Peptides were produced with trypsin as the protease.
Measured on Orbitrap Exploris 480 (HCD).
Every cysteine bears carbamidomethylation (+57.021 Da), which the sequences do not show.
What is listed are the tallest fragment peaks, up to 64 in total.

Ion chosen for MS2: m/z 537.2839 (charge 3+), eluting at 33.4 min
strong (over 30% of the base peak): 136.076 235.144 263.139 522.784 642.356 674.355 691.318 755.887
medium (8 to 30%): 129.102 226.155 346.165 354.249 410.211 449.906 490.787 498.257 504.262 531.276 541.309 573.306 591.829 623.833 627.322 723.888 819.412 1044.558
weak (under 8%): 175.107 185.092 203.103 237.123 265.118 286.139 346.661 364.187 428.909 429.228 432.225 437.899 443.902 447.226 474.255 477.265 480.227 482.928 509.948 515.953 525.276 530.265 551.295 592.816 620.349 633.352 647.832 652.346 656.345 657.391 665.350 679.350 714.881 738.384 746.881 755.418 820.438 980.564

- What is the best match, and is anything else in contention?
  VYTTTPKKPNSAM[Oxidation]R (secure)

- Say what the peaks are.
  y4 480.227; y6 691.318; y6^2+ 346.165; y7 819.412; y7^2+ 410.211; y8^2+ 474.255; y9 1044.558; y9^2+ 522.784; y10^2+ 573.306; y11^2+ 623.833; y12^2+ 674.355; y12^3+ 449.906; y13^2+ 755.887; y13^3+ 504.262; b2 263.139; b3 364.187; y5-CH4SO 530.265; y6-CH4SO 627.322; y7-CH4SO 755.418; y9-CH4SO 980.564; y9-CH4SO^2+ 490.787; y10-CH4SO^2+ 541.309; y11-CH4SO^2+ 591.829; y12-CH4SO^2+ 642.356; y12-H2O^2+ 665.350; y13-CH4SO^2+ 723.888; y13-H2O^2+ 746.881; b4-H2O 447.226; a2 235.144; precursor-CH4SO^3+ 515.953; precursor-H2O^3+ 531.276; internal TT-CO 175.107; internal TT-H2O 185.092; internal TT 203.103; internal PK 226.155; internal YT-CO 237.123; internal YT 265.118; internal PKK 354.249; imm(Y) 136.076